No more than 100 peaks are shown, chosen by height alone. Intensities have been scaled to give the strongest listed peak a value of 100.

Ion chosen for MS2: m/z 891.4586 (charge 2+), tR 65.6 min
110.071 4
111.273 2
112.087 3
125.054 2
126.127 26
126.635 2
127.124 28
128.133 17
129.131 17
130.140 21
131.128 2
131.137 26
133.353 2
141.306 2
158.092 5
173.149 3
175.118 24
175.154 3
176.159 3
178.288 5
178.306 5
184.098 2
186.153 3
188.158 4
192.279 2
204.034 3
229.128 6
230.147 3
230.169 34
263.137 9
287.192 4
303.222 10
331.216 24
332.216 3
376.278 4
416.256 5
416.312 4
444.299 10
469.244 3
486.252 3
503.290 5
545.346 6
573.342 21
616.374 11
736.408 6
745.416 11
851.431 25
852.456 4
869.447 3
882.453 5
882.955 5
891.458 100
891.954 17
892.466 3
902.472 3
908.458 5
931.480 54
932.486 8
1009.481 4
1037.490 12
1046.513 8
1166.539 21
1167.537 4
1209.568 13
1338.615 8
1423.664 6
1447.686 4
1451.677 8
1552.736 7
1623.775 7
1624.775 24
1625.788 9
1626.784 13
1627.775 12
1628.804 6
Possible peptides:
* [TMT6plex]-TLEYDGEEISGLAR [confident, 99%]
Mods: a TMT 6/10/11-plex tag on the N-terminus | Theoretical neutral mass: 1780.9046 Da | Intensity explained: 78% | Bonds covered: 12 of 13 | Order taken from the database: L12-A13
Fragment annotation: 175.118 is y1 | 416.256 is y4 | 503.290 is y5 | 616.374 is y6 | 745.416 is y7 | 931.480 is y9 | 1046.513 is y10 | 1209.568 is y11 | 1338.615 is y12 | 1451.677 is y13 | 331.216 is b1 | 444.299 is b2 | 573.342 is b3 | 736.408 is b4 | 851.431 is b5 | 908.458 is b6 | 1037.490 is b7 | 1166.539 is b8 | 1423.664 is b11 | 158.092 is y1-NH3 | 229.128 is y2-NH3 | 303.222 is a1 | 416.312 is a2 | 545.346 is a3 | 882.453 is p-H2O++ | 891.458 is p++ | 112.087 is immonium R-NH3 | 230.169 is tag ion | 126.127 is reporter ion | 127.124 is reporter ion | 128.133 is reporter ion | 129.131 is reporter ion | 130.140 is reporter ion | 131.137 is reporter ion | 882.955 is p-H2O++ M+1 | 891.954 is p++ M+1 | 932.486 is y9 M+1 | 1167.537 is b8 M+1

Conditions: The study covers Homo sapiens and Mus musculus. Sample conditions: method: TMT isobaric labelling, high pH reversed-phase fractionation, nanoLC-MS/MS DDA; fraction: fraction 7. The proteins had been digested by trypsin. Peptide fragmentation: HCD.